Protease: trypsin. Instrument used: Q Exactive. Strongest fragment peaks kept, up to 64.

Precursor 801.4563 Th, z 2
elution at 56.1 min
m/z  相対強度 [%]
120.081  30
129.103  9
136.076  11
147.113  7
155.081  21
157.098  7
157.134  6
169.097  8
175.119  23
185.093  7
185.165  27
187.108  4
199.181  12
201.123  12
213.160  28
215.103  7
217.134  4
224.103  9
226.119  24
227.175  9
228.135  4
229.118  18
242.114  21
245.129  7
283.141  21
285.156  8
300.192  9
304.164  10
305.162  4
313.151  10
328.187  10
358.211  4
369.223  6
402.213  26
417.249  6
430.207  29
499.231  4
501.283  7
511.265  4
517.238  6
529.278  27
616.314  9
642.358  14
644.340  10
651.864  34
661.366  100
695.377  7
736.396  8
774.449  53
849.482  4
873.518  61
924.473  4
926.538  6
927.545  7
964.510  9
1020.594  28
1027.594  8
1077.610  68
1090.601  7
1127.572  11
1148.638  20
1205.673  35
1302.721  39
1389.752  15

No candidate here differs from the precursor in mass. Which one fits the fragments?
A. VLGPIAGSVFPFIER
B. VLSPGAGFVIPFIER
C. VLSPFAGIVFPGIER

B, which is VLSPGAGFVIPFIER.

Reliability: 99%
Marked peaks: immonium F at 120.081 | int. PG at 155.081 | int. SP-CO at 157.098 | y1 at 175.119 | int. SP at 185.093 | a2 at 185.165 | int. LS at 201.123 | b2 at 213.160 | int. PF-CO at 217.134 | int. SPG-H2O at 224.103 | int. PGA at 226.119 | int. SPG at 242.114 | int. PF at 245.129 | int. PGAG at 283.141 | b3 at 300.192 | y2 at 304.164 | int. SPGA at 313.151 | int. IPF at 358.211 | y3 at 417.249 | int. PGAGF at 430.207 | int. PGAGFV at 529.278 | y5-NH3 at 644.340 | y12^2 at 651.864 | y5 at 661.366 | y13^2 at 695.377 | y6 at 774.449 | y7 at 873.518 | y8 at 1020.594 | y9 at 1077.610 | y10 at 1148.638 | y11 at 1205.673 | y12 at 1302.721 | y13 at 1389.752